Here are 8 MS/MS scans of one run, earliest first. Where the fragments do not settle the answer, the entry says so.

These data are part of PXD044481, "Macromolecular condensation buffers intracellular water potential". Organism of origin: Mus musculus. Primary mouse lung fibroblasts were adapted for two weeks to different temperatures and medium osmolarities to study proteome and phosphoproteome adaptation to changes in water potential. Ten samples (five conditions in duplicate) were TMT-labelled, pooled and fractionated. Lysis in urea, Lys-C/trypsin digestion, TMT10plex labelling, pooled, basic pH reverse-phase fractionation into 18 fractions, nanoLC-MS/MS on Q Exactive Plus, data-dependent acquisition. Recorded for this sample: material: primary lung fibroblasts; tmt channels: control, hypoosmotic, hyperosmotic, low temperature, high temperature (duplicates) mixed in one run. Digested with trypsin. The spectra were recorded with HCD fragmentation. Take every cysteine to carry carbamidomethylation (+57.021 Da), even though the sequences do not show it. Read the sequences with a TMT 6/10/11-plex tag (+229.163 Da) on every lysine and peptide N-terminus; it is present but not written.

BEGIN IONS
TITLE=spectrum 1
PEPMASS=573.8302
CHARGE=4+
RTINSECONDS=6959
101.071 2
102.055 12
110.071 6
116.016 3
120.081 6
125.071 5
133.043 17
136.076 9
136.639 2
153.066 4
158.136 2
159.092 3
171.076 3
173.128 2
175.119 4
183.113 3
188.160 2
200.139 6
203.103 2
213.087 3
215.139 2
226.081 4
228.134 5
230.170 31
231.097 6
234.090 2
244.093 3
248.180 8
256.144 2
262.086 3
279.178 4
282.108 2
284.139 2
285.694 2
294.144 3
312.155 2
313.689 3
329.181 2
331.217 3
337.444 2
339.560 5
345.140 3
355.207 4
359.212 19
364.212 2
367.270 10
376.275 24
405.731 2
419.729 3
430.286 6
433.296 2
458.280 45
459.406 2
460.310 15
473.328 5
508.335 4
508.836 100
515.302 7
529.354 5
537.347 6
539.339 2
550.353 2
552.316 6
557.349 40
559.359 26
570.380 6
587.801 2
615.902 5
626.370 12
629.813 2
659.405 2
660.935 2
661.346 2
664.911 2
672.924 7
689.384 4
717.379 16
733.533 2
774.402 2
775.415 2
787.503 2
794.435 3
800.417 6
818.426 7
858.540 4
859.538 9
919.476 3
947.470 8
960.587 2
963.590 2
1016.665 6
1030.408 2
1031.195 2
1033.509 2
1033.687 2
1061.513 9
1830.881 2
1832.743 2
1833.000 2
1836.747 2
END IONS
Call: EVVCTENLTPWKK isolated at M+1
Confidence in the match: confident
Elemental formula: C95[13C]12H174N21[15N]3O28S | Monoisotopic mass: 2290.2964 Da | Matched intensity: 71% | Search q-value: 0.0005 | Protein: GPI-anchor transamidase component PIGT (Pigt, Q8BXQ2) | Neutral mass: 2291.292 Da (M+1 peak) | Stretches of unproven order: none
Matched peaks: 102.055 Imm-E; 133.043 Imm-C(cam); 159.092 Imm-W; 200.139 internal NL-CO; 203.103 internal TE-CO; 213.087 internal TE-H2O; 215.139 internal LT; 226.081 internal EN-H2O; 228.134 internal NL; 230.170 tag ion; 231.097 internal TE; 234.090 internal CT-CO; 244.093 internal EN; 256.144 internal PW-CO; 262.086 internal CT; 284.139 internal PW; 329.181 internal NLT; 331.217 a1; 339.560 y4+++; 345.140 internal TEN; 359.212 b1; 367.270 y2++; 376.275 y1; 430.286 a2; 458.280 b2; 460.310 y3++; 508.836 y4++; 529.354 a3; 539.339 b3-H2O; 550.353 y5-H2O++; 557.349 b3; 559.359 y5++; 615.902 y6++; 672.924 y7++; 689.384 a4; 717.379 b4; 733.533 y2; 800.417 b5-H2O; 818.426 b5; 919.476 a6; 947.470 b6; 1016.665 y4; 1061.513 b7

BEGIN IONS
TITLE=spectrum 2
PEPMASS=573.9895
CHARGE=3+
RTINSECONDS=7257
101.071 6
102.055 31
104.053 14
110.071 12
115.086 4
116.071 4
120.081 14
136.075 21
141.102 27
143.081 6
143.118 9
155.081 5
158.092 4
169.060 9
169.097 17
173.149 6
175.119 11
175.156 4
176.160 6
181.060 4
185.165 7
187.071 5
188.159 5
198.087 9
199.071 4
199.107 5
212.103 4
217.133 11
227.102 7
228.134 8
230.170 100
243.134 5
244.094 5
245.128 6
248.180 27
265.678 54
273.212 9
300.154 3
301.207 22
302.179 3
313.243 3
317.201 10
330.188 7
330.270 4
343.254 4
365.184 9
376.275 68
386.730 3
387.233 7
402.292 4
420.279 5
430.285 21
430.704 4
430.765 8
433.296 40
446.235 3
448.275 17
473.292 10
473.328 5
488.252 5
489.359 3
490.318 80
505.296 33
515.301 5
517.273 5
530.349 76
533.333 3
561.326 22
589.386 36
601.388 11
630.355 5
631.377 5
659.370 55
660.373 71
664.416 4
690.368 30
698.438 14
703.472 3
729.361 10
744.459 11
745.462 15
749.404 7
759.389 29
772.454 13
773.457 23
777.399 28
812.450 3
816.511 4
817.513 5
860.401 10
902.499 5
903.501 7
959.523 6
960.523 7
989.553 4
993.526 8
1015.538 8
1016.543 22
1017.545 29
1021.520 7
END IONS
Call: SLMESPFPAPGK isolated at M+1
Confidence in the match: confident
Elemental formula: C73[13C]8H129N15[15N]2O21S | Monoisotopic mass: 1717.9479 Da | Matched intensity: 41% | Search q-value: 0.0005 | Protein: DENN domain-containing protein 2B (Dennd2b, Q924W7) | Neutral mass: 1718.947 Da (M+1 peak) | Stretches of unproven order: P6-F7
Matched peaks: 102.055 Imm-E; 104.053 Imm-M; 120.081 Imm-F; 230.170 tag ion; 265.678 y3++; 317.201 b1; 376.275 y1; 402.292 a2; 430.285 b2; 433.296 y2; 515.301 y8++; 530.349 y3; 533.333 a3; 561.326 b3; 601.388 y4; 690.368 b4; 698.438 y5; 749.404 a5; 759.389 b5-H2O; 777.399 b5; 993.526 a7; 1021.520 b7

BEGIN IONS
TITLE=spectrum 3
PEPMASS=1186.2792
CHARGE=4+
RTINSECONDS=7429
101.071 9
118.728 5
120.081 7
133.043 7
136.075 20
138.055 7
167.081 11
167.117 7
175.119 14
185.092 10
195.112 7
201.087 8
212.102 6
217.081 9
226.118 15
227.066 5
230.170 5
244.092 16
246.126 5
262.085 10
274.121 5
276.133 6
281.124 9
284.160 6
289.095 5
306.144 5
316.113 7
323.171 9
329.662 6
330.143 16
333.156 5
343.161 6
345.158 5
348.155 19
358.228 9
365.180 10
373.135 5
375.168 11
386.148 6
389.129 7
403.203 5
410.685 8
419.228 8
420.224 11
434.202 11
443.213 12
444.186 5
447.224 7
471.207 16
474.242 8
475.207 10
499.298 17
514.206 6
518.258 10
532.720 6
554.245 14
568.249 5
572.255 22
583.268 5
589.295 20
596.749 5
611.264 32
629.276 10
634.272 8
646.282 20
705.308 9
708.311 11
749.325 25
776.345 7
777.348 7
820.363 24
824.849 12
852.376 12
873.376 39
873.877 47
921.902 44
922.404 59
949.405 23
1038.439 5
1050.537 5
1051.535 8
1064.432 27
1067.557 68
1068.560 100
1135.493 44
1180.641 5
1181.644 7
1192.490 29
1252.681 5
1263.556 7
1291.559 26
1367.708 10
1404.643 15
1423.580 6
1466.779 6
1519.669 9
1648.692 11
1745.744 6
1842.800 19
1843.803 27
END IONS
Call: QCACAEDQVLDTDGVTCLANPSYVPPPQCQPGEFACANNR isolated at M+3
Confidence in the match: fairly confident
Elemental formula: C193[13C]4H305N56[15N]O69S5 | Monoisotopic mass: 4738.0818 Da | Matched intensity: 56% | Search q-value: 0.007 | Protein: Prolow-density lipoprotein receptor-related protein 1 (Lrp1, Q91ZX7) | Neutral mass: 4741.088 Da (M+3 peak) | Stretches of unproven order: T12-V24, P27-Q28, G32-E33
Matched peaks: 101.071 Imm-Q; 120.081 Imm-F; 133.043 Imm-C(cam); 136.075 Imm-Y; 175.119 y1; 230.170 tag ion; 316.113 internal AED; 323.171 internal PPQ; 330.143 internal PSY-H2O; 343.161 internal DQV; 345.158 internal CLA; 348.155 internal PSY; 358.228 b1; 373.135 internal EDQ; 375.168 internal TCL; 386.148 internal PQC; 389.129 internal DTDG; 403.203 y3; 420.224 internal PPPQ; 447.224 internal PSYV; 474.242 y4; 514.206 internal PQCQ; 518.258 b2; 568.249 y10++; 589.295 b3; 634.272 y5; 705.308 y6; 708.311 internal PPPQCQ; 749.325 b4; 820.363 b5; 824.849 y14++; 852.376 y7; 873.376 y15++; 873.877 y15++ isotope; 921.902 y16++; 922.404 y16++ isotope; 949.405 b6; 1038.439 y9; 1064.432 b7; 1135.493 y10; 1192.490 b8; 1263.556 y11; 1291.559 b9; 1404.643 b10; 1423.580 y12; 1519.669 b11; 1648.692 y14; 1745.744 y15; 1842.800 y16; 1843.803 y16 isotope

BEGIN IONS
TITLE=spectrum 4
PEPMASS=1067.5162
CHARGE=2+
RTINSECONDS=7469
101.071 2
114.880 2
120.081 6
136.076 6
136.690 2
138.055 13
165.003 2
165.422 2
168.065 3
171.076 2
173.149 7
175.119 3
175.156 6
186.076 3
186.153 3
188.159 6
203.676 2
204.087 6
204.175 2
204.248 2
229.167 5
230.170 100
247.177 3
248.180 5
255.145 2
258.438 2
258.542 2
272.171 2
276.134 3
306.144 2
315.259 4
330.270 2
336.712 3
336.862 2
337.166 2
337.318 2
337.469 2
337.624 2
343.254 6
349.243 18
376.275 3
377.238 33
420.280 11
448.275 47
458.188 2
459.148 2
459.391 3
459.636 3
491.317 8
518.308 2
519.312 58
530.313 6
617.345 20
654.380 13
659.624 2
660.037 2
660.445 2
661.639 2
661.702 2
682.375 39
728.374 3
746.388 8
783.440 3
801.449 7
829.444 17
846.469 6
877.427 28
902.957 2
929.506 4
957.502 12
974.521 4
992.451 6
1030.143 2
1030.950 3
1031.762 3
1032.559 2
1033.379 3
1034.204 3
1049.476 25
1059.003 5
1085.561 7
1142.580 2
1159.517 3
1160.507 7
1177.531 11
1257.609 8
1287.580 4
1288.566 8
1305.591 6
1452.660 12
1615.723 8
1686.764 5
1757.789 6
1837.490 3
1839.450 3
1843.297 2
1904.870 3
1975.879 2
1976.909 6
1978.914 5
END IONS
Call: FAAYFQQGDMESN(-17.03)GK
Confidence in the match: leaning
Neutral mass: 2133.018 Da
Matched peaks: 101.071 Imm-Q; 120.081 Imm-F; 136.076 Imm-Y; 230.170 tag ion; 276.134 internal FQ; 306.144 internal AAY; 349.243 a1; 376.275 y1; 377.238 b1; 420.280 a2; 448.275 b2; 491.317 a3; 519.312 b3; 530.313 y3; 617.345 y4; 654.380 a4; 682.375 b4; 728.374 y5-H2O; 746.388 y5; 801.449 a5; 829.444 b5; 877.427 y6; 929.506 a6; 957.502 b6; 992.451 y7; 1049.476 y8; 1059.003 parent-NH3++; 1085.561 b7; 1142.580 b8; 1159.517 y9-H2O; 1160.507 y9-NH3; 1177.531 y9; 1257.609 b9; 1287.580 y10-H2O; 1288.566 y10-NH3; 1305.591 y10; 1452.660 y11; 1615.723 y12; 1686.764 y13; 1757.789 y14

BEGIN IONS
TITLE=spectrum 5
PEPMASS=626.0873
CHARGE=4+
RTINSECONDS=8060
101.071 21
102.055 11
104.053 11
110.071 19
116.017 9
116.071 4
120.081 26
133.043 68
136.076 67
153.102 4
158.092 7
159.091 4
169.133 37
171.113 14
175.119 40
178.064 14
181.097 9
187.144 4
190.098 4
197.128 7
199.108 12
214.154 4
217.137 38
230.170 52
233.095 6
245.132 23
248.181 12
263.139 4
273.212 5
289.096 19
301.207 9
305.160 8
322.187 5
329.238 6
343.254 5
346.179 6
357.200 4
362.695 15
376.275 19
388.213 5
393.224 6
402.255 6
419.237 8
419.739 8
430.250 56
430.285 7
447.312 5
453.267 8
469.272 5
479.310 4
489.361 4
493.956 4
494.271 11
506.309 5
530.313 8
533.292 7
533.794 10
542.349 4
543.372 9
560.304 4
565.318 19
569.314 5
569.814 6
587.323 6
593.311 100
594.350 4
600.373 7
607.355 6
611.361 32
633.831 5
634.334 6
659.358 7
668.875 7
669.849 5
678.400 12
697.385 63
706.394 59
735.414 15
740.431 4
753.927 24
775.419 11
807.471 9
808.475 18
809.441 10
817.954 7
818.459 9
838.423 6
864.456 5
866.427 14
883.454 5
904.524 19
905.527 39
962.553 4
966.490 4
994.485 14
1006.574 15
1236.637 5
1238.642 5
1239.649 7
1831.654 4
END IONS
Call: AEYLCQIGDKEGALTAFR isolated at M+1
Confidence in the match: confident
Elemental formula: C105[13C]8H180N26[15N]2O33S | Monoisotopic mass: 2499.3197 Da | Matched intensity: 59% | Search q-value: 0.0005 | Protein: 26S proteasome non-ATPase regulatory subunit 6 (Psmd6, Q99JI4) | Neutral mass: 2500.320 Da (M+1 peak) | Stretches of unproven order: G12-A13
Matched peaks: 101.071 Imm-Q; 102.055 Imm-E; 120.081 Imm-F; 133.043 Imm-C(cam); 136.076 Imm-Y; 158.092 y1-NH3; 171.113 internal IG; 175.119 y1; 230.170 tag ion; 273.212 a1; 289.096 internal CQ; 301.207 b1; 305.160 y2-NH3; 322.187 y2; 393.224 y3; 402.255 a2; 430.250 b2; 494.271 y4; 530.313 internal GDK; 565.318 a3; 593.311 b3; 607.355 y5; 611.361 y9++; 659.358 internal GDKE; 668.875 y10++; 678.400 a4; 697.385 y11++; 706.394 b4; 735.414 y7; 753.927 y12++; 809.441 y13-NH3++; 817.954 y13++; 818.459 y13++ isotope; 864.456 y8; 866.427 b5; 966.490 a6; 994.485 b6

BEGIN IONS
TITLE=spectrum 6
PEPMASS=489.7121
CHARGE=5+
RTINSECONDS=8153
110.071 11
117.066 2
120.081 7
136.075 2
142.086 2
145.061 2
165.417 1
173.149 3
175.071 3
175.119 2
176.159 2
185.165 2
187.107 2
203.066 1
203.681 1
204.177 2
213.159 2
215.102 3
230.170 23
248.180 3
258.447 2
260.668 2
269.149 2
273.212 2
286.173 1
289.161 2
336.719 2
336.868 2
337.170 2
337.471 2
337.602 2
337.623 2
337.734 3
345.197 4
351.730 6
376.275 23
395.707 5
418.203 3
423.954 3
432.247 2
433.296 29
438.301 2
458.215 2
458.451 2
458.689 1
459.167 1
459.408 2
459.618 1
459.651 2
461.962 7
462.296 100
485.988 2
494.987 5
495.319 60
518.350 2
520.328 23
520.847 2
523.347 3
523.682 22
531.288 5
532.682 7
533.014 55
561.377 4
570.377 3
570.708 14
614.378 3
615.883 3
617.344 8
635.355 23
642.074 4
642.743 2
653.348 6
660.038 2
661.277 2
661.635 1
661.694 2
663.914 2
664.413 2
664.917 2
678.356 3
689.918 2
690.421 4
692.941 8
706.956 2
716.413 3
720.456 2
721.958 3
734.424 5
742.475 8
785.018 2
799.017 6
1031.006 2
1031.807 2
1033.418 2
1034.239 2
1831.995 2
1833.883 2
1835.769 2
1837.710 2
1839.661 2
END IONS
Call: DKPLKDVIIVDSGK isolated at M+1
Confidence in the match: confident
Elemental formula: C100[13C]16H199N21[15N]4O30 | Monoisotopic mass: 2442.5233 Da | Matched intensity: 68% | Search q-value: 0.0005 | Protein: Peptidyl-prolyl cis-trans isomerase B (Ppib, P24369) | Neutral mass: 2443.524 Da (M+1 peak) | Stretches of unproven order: P3-K5
Matched peaks: 117.066 internal SG-CO; 145.061 internal SG; 175.071 internal DS-CO; 185.165 internal VI-CO; 187.107 internal DV-CO; 203.066 internal DS; 213.159 internal VI; 215.102 internal DV; 230.170 tag ion; 260.668 y3++; 345.197 b1; 351.730 b2++; 376.275 y1; 423.954 b5+++; 433.296 y2; 462.296 b6+++; 495.319 b7+++; 520.328 y3; 533.014 b8+++; 570.708 b9+++; 617.344 y4-H2O; 635.355 y4; 642.074 b11+++; 692.941 b6++; 716.413 y5-H2O; 734.424 y5; 742.475 b7++; 799.017 b8++

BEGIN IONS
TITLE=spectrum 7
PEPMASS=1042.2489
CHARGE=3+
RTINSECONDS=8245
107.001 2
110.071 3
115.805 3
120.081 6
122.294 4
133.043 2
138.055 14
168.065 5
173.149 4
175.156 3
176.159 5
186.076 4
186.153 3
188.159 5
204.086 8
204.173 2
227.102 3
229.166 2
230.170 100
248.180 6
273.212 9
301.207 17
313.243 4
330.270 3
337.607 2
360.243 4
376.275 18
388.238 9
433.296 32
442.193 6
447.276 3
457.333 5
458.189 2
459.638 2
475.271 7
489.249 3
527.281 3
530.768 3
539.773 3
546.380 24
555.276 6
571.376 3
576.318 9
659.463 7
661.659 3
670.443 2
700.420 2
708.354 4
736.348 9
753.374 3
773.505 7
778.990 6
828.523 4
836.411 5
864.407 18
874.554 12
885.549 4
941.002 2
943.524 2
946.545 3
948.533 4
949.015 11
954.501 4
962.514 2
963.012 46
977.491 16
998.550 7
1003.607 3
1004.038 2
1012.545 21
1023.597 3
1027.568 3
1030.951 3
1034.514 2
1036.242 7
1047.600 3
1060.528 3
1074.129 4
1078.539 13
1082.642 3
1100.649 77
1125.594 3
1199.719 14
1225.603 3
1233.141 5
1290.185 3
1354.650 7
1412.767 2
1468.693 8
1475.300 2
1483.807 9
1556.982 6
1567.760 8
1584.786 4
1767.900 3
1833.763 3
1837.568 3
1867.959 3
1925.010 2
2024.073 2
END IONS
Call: ASSTCQLTFENVKVPETNILGK isolated at M+1
Confidence in the match: confident
Elemental formula: C129[13C]12H234N31[15N]3O42S | Monoisotopic mass: 3122.7254 Da | Matched intensity: 77% | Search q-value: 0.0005 | Protein: Short/branched chain specific acyl-CoA dehydrogenase, mitochondrial (Acadsb, Q9DBL1) | Neutral mass: 3123.725 Da (M+1 peak) | Stretches of unproven order: P15-E16
Matched peaks: 120.081 Imm-F; 133.043 Imm-C(cam); 227.102 internal PE; 230.170 tag ion; 273.212 a1; 301.207 b1; 360.243 a2; 376.275 y1; 388.238 b2; 433.296 y2; 442.193 internal PETN; 447.276 a3; 457.333 internal VK; 475.271 b3; 546.380 y3; 555.276 internal PETNI; 571.376 internal NVK; 576.318 b4; 659.463 y4; 670.443 internal NVKV; 700.420 internal ENVK; 708.354 a5; 736.348 b5; 773.505 y5; 778.990 y10++; 828.523 y11++; 836.411 a6; 864.407 b6; 874.554 y6; 885.549 y12++; 954.501 b13-NH3++; 963.012 b13++; 977.491 b7; 1004.038 b14-NH3++; 1012.545 b14++; 1023.597 y14++; 1036.242 parent-NH3+++; 1060.528 b8-H2O; 1074.129 y15++; 1078.539 b8; 1082.642 y8-H2O; 1100.649 y8; 1125.594 b16++; 1199.719 y9; 1225.603 b9; 1233.141 b18++; 1354.650 b10; 1468.693 b11; 1556.982 y10; 1567.760 b12; 1925.010 b13; 2024.073 b14

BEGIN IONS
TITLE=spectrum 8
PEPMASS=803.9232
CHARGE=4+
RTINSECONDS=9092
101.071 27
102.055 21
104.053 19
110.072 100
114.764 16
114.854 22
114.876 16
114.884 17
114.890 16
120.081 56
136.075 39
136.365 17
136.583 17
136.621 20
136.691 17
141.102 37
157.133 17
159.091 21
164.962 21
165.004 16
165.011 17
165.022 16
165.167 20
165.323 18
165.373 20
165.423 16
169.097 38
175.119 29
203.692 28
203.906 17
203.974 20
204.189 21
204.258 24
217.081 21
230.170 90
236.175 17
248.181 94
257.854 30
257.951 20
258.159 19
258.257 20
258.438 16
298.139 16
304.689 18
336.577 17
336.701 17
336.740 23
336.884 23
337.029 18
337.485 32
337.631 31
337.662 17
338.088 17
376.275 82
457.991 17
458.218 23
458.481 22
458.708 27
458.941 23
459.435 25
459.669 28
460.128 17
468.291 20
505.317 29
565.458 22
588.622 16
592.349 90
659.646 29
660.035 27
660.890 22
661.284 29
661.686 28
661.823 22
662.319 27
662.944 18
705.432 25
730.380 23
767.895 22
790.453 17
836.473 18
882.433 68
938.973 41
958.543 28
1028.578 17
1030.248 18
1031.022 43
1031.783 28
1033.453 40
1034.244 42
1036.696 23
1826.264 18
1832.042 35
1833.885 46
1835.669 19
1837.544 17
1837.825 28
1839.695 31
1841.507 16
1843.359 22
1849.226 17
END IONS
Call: IGHTGMETEHIVDNILAVSEMLSEK isolated at M+1
Confidence in the match: fairly confident
Elemental formula: C133[13C]8H233N33[15N]2O45S2 | Monoisotopic mass: 3210.6670 Da | Matched intensity: 25% | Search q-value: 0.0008 | Protein: Ribosomal L1 domain-containing protein 1 (Rsl1d1, Q8BVY0) | Neutral mass: 3211.664 Da (M+1 peak) | Stretches of unproven order: I1-H10, I11-V12, D13-N14, L16-E20
Matched peaks: 102.055 Imm-E; 104.053 Imm-M; 110.072 Imm-H; 230.170 tag ion; 376.275 y1; 505.317 y2; 588.622 b14+++; 592.349 y3; 661.823 b10++; 662.319 b10++ isotope; 705.432 y4; 767.895 b12++; 836.473 y5; 882.433 b14++; 938.973 b15++